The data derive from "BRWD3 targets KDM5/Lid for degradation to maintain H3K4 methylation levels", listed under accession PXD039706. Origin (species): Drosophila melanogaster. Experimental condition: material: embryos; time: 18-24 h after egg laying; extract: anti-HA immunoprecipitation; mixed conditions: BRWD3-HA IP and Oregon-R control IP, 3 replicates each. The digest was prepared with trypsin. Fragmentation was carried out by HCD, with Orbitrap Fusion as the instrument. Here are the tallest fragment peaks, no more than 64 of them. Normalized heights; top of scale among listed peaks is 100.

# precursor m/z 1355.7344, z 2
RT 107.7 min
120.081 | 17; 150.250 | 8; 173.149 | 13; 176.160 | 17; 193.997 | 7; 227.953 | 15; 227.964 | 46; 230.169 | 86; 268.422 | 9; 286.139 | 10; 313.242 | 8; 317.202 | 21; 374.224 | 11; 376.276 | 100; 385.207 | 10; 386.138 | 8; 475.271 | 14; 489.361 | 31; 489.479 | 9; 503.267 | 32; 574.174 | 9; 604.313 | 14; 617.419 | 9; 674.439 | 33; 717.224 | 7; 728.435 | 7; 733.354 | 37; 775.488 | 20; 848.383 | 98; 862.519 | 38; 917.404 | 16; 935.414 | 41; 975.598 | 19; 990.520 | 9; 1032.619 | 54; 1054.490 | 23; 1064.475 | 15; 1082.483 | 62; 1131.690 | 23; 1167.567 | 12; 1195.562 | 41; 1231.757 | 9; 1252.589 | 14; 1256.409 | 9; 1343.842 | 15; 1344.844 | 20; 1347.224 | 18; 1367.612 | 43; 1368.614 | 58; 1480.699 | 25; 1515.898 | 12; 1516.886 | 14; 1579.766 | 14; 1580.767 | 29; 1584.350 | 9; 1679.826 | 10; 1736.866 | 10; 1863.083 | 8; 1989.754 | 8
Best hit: [TMT6plex]-SGETEDSFIGDLVVGLSTGQIK[TMT6plex] (prob. 0.99)
Modifications: a TMT 6/10/11-plex tag on the N-terminus and a TMT 6/10/11-plex tag on K22
Elemental formula: C113[13C]8H198N26[15N]2O41
Calculated mass: 2709.4478 Da
Precursor error: +2.4 ppm
Share of listed intensity explained: 81%
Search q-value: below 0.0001
Taxon: Drosophila melanogaster
Peak identities:
m/z 376.28: y1
m/z 489.36: y2
m/z 617.42: y3
m/z 674.44: y4
m/z 775.49: y5
m/z 862.52: y6
m/z 975.60: y7
m/z 1032.62: y8
m/z 1131.69: y9
m/z 1343.84: y11
m/z 1515.90: y13
m/z 1863.08: y16
m/z 317.20: b1
m/z 374.22: b2
m/z 503.27: b3
m/z 604.31: b4
m/z 733.35: b5
m/z 848.38: b6
m/z 935.41: b7
m/z 1082.48: b8
m/z 1195.56: b9
m/z 1252.59: b10
m/z 1367.61: b11
m/z 1480.70: b12
m/z 1579.77: b13
m/z 917.40: b7-18
m/z 1064.48: b8-18
m/z 475.27: a3
m/z 1054.49: a8
m/z 1167.57: a9
m/z 1347.22: prec-17^2
m/z 286.14: int(IGD)
m/z 385.21: int(GDLV)
m/z 120.08: immonium F
m/z 230.17: tag ion
m/z 1344.84: y11 isotope
m/z 1368.61: b11 isotope